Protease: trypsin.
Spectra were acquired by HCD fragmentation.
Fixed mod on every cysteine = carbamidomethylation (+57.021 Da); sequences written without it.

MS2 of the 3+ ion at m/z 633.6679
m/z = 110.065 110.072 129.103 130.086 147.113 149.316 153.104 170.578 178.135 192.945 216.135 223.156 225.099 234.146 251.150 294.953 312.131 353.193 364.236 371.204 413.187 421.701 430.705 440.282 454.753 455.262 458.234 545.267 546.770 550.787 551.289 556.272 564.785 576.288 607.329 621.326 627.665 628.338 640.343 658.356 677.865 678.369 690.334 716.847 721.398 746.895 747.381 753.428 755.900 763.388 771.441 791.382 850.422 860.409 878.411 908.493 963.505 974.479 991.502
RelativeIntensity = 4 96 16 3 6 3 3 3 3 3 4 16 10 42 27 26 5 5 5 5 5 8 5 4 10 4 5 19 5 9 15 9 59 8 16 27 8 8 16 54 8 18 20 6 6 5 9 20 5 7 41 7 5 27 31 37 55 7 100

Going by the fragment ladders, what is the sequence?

For the precursor at m/z 633.6679 in charge state 3+, the neutral mass is 1897.982 Da.

y ladder as read from the C-terminus, with water plus a proton (19.018) as the base:
y1 147.113: +128.095 = K
y2 234.146: +87.033 = S
y3 371.204: +137.058 = H
y4 458.234: +87.030 = S
y5 545.267: +87.033 = S
y6 658.356: +113.089 = L/I
y7 771.441: +113.085 = L/I
y8 908.493: +137.052 = H
Gap between the last y ion and the whole peptide (MH+): 990.50 = a gap of unknown composition

In the b series, reading runs from the N-terminus and begins at a proton (1.007):
b 576.288: +575.281 = a gap of unknown composition
b 690.334: +114.046 = N
b 791.382: +101.048 = T
b 878.411: +87.029 = S
b 991.502: +113.091 = L/I

Sequence with mass gaps: (575.281 Da)NTSLHLLSSHSK. L = Leu or Ile.

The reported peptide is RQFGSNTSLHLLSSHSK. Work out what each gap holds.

RQFGS weighs 575.282, for the gap of 575.281.
Its calculated mass is 1897.976 Da, and the precursor gives 1897.982.

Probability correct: 99%
Interpreted peaks: 147.113 y1, 234.146 y2, 371.204 y3, 458.234 y4, 545.267 y5, 658.356 y6, 771.441 y7, 908.493 y8, 454.753 y8++, 576.288 b5, 690.334 b6, 791.382 b7, 878.411 b8, 991.502 b9, 564.785 b10++, 621.326 b11++, 677.865 b12++, 129.103 y1-H2O, 130.086 y1-NH3, 216.135 y2-H2O, 353.193 y3-H2O, 640.343 y6-H2O, 753.428 y7-H2O, 860.409 b8-H2O, 430.705 b8-H2O++, 974.479 b9-NH3, 556.272 b10-NH3++, 755.900 b14-H2O++, 763.388 a7, 850.422 a8, 963.505 a9, 627.665 p-H2O+++, 223.156 internal LH-CO, 225.099 internal SH, 251.150 internal LH, 312.131 internal SSH, 364.236 internal LHL, 110.072 Imm-H